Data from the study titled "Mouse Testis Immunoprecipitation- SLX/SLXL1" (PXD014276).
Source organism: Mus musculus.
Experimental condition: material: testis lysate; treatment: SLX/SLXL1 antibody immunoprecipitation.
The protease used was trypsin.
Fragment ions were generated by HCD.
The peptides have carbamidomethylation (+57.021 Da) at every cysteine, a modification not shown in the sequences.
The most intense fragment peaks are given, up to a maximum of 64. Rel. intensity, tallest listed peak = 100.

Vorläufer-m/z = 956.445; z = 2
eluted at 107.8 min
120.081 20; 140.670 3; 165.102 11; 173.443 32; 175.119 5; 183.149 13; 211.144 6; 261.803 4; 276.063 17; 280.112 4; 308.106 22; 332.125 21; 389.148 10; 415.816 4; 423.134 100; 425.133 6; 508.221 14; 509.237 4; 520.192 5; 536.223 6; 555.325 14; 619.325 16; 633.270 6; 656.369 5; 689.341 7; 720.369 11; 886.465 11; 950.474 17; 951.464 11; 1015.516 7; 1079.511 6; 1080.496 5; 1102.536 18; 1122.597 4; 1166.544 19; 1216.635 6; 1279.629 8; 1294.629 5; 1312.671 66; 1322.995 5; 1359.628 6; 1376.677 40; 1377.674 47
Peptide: FCDLPLSETETPM[+15.9949]SLR, probability 99%
Modified residues: oxidation on M13
Theoretical neutral mass: 1910.8754 Da
Share of listed intensity explained: 75%
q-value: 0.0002
Protein: X-linked retinitis pigmentosa GTPase regulator-interacting protein 1 (Rpgrip1, Q9EPQ2)
Protein positions: 1193-1208
Residues the ladder does not order: F1-C2, T9-E10, P12-L15
Peak identities: 423.134 b3+, 1312.671 y12-CH4SO+, 1377.674 y12+ isotope, 1376.677 y12+, 308.106 b2+, 120.081 immonium F, 1166.544 y10+, 1102.536 y10-CH4SO+, 950.474 y8+, 619.325 y5+, 508.221 a4+, 555.325 y5-CH4SO+, 183.149 int LP-CO, 720.369 y6+, 886.465 y8-CH4SO+, 389.148 int CDL, 1279.629 y11+, 211.144 int LP, 1079.511 y9+, 1359.628 y12-NH3+, 536.223 b4+, 633.270 b5+, 175.119 y1+, 280.112 a2+